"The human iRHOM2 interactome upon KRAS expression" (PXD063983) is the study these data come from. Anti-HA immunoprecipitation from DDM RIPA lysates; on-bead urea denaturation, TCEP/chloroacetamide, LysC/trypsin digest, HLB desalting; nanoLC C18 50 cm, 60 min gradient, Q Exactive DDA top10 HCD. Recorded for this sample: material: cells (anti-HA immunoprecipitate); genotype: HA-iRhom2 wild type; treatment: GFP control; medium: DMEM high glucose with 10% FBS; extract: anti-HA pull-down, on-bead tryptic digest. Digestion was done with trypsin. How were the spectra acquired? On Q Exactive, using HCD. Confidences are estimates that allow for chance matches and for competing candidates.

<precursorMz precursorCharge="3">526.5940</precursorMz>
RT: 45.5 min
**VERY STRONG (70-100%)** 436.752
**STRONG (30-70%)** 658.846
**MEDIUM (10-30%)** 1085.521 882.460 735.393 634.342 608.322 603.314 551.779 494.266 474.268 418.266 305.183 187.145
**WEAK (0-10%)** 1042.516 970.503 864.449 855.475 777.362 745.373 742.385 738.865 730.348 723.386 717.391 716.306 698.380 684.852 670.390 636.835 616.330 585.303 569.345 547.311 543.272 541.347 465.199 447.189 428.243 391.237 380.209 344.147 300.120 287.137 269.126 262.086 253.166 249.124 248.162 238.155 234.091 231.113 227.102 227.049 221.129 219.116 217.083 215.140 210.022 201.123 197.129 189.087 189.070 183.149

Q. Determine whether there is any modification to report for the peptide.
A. Yes, namely carbamidomethylation on C2.

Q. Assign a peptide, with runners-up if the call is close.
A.
1. TC(+57.02)TLDDLREGIER, probability 99%

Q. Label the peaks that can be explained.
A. 436.75 = y7^2, 658.85 = y11^2, 494.27 = y8^2, 187.15 = internal TL-CO, 608.32 = y10^2, 551.78 = y9^2, 603.31 = y5, 474.27 = y4, 1085.52 = y9-NH3, 234.09 = a2, 262.09 = b2, 215.14 = internal TL, 742.39 = y6-NH3, 738.87 = y12^2, 585.30 = y5-H2O, 855.48 = y7-NH3, 730.35 = y12-NH3^2, 543.27 = y9-NH3^2, 970.50 = y8-NH3, 287.14 = y2-NH3, 380.21 = y6^2, 197.13 = internal TL-H2O, 344.15 = internal LDD, 428.24 = y7-NH3^2

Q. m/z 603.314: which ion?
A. At m/z 603.314 the ion is y5, which denotes the last 5 residues (EGIER), charge 1+.